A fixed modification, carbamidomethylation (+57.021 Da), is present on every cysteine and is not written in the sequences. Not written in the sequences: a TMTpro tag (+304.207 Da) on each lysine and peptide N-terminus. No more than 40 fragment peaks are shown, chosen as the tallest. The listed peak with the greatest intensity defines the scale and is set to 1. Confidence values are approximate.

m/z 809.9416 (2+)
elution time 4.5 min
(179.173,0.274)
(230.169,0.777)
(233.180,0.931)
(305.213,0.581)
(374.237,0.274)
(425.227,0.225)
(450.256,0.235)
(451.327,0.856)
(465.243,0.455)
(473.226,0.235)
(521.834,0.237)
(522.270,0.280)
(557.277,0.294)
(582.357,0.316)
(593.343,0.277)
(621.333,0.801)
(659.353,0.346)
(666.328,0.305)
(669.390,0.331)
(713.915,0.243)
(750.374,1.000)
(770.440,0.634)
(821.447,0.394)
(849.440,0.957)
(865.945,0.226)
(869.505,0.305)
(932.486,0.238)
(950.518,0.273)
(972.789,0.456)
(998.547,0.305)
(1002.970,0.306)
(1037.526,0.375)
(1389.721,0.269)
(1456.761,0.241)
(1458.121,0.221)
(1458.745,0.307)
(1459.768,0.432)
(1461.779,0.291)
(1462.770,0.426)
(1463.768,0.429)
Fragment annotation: y2 +MK 582.357; y3 +S 669.390; y4 +T 770.440; y5 +V 869.505; y6 +E 998.547; b1 +C 465.243; b2 +G 522.270; b3 +V 621.333; b4 +E 750.374; b5 +V 849.440; b7 +TS 1037.526; b6-H2O 932.486; a3 593.343; a5 821.447; intact tag 305.213
Putative peptide: CGVEVTSMK 0.99
Elemental formula: C56[13C]14H121N13[15N]4O21S2
Error: -1.8 ppm
Intensity explained: 44%
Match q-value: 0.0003
Protein match: Long-chain-fatty-acid--CoA ligase 1 (ACSL1, P33121)
Protein positions: 241-249
Species: Homo sapiens

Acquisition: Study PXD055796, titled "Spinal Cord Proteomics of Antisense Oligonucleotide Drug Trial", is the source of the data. The sample comes from Homo sapiens. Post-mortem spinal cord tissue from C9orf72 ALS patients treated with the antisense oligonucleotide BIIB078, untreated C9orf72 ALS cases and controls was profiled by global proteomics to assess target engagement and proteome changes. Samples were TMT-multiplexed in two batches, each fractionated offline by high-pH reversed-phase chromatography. Sample conditions: run type: fraction series; material: spinal cord tissue; extract: high-pH reversed-phase peptide fraction; fraction: 87. Proteolysis: trypsin. Peptides were fragmented with HCD and the spectra were recorded on Orbitrap Astral.